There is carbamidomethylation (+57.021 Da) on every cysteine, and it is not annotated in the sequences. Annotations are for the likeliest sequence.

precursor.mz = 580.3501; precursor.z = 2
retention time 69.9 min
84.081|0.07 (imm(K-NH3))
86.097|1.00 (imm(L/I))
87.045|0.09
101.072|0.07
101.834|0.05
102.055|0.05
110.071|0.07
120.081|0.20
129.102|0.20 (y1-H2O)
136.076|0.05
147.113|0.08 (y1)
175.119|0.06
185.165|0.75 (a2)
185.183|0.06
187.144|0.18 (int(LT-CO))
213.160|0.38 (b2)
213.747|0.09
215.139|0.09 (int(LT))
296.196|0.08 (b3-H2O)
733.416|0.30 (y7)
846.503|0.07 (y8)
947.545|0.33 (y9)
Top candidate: VLTLSDVTAIK
Confidence: strong
Other possibilities: none close
Modified residues: none | Monoisotopic mass: 1158.6860 Da | Error: -0.3 ppm | Explained intensity: 82% | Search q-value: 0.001

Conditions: The sample was taken from Microbacterium sp. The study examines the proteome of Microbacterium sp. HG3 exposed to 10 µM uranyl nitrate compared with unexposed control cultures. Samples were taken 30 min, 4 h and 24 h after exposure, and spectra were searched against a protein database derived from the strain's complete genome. Recorded for this sample: strain: HG3. The digest was prepared with trypsin. The measurements were made on Q Exactive HF.